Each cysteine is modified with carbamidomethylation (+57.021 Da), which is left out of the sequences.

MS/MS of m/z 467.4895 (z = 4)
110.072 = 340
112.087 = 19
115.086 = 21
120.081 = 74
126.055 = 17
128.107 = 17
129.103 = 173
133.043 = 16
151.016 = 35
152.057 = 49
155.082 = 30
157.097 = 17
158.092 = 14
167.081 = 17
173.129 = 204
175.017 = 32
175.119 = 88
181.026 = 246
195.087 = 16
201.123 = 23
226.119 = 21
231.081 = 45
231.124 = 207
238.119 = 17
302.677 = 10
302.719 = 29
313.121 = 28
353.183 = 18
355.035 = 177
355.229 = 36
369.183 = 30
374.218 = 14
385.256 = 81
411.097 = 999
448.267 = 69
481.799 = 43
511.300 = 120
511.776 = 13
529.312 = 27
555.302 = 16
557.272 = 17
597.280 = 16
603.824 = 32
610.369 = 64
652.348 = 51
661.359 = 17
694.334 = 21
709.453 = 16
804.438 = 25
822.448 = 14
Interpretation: SIKHPPSAFGHVGS[+79.9663]PLR
ID confidence: 0.99
Modifications: phosphorylation on S14
Chemical formula: C81H128N25O24P
Calculated mass: 1865.9302 Da
Precursor mass error: -0.7 ppm
Intensity explained: 34%
Identified fragments: y1 = 175.119 | y3 = 385.256 | b2 = 201.123 | b10++ = 511.776 | y1-NH3 = 158.092 | y5-H3PO4 = 511.300 | y6-H3PO4 = 610.369 | y8-H3PO4 = 804.438 | y11-H3PO4++ = 555.302 | y12-H3PO4++ = 603.824 | y13-H3PO4++ = 652.348 | b4-H2O = 448.267 | a2 = 173.129 | internal PPSA = 353.183 | internal PPSAFG = 557.272 | internal PSAFGH = 597.280 | imm(H) = 110.072 | imm(R-NH3) = 112.087 | imm(F) = 120.081

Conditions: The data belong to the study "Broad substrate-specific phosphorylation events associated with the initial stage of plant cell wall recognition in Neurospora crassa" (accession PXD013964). Species of origin: Neurospora crassa. Recorded for this sample: strain: FGSC 2489; genotype: wild type; medium: Vogel's salts, pre-grown on 2% sucrose; treatment: D-glucose; dose: 2 mM; time: 2 minute; extract: IMAC phosphopeptide enrichment. Enzyme: trypsin. Spectra were acquired on Q Exactive.